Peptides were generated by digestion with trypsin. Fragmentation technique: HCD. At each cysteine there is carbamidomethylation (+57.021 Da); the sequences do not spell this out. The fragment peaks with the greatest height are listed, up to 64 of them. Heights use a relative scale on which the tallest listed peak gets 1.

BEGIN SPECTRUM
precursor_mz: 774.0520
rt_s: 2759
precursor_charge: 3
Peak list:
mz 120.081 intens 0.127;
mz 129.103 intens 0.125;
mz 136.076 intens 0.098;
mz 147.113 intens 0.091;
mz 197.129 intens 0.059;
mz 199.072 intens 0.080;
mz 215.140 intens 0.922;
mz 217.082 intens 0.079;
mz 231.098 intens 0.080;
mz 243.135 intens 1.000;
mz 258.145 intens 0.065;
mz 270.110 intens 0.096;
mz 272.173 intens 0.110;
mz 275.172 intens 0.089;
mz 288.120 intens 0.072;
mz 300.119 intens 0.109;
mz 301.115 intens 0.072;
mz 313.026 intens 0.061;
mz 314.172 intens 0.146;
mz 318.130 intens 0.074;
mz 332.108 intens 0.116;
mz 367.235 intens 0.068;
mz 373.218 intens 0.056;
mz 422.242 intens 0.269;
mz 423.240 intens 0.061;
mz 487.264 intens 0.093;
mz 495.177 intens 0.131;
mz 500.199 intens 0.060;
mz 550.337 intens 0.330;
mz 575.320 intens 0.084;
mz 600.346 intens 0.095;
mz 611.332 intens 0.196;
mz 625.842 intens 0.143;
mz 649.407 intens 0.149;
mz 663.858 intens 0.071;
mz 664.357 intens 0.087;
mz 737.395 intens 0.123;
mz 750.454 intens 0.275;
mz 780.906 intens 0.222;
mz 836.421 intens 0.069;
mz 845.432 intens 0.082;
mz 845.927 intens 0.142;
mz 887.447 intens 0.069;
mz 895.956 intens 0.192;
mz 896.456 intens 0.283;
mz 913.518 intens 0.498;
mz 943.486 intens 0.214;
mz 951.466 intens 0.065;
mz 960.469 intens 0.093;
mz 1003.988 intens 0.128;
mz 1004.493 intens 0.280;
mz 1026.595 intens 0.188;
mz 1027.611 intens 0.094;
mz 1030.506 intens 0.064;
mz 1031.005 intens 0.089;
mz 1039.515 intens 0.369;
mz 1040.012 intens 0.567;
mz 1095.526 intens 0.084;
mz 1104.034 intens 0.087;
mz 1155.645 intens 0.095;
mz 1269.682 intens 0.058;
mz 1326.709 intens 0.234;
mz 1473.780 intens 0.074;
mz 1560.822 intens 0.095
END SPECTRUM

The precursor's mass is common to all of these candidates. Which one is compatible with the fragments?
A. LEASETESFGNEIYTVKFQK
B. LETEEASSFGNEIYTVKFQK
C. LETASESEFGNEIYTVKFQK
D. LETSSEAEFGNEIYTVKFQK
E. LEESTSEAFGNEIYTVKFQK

A, i.e. LEASETESFGNEIYTVKFQK. b and y ions matched: 24 for A, 19 for B, 18 for C, 17 for D and 17 for E.

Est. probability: 99%
Annotation:
120.081 → imm F
129.103 → y_1-H2O
136.076 → imm Y
147.113 → y_1
199.072 → SE-H2O internal
215.140 → a_2
217.082 → SE internal
231.098 → ET internal
243.135 → b_2
258.145 → y_2-NH3
270.110 → EAS-H2O internal
275.172 → y_2
288.120 → EAS internal
300.119 → SET-H2O internal
301.115 → GNE internal
314.172 → b_3
318.130 → SET internal
422.242 → y_3
550.337 → y_4
649.407 → y_5
663.858 → y_11^2
664.357 → y_11^2+i
737.395 → y_12^2
750.454 → y_6
780.906 → y_13^2
836.421 → y_14-H2O^2
845.432 → y_14^2
845.927 → y_14^2+i
887.447 → y_15-NH3^2
895.956 → y_15^2
896.456 → y_15^2+i
913.518 → y_7
951.466 → y_16-H2O^2
960.469 → y_16^2
1003.988 → y_17^2
1004.493 → y_17^2+i
1026.595 → y_8
1030.506 → y_18-H2O^2
1031.005 → y_18-NH3^2
1039.515 → y_18^2
1040.012 → y_18^2+i
1095.526 → y_19-NH3^2
1104.034 → y_19^2
1155.645 → y_9
1269.682 → y_10
1326.709 → y_11
1473.780 → y_12
1560.822 → y_13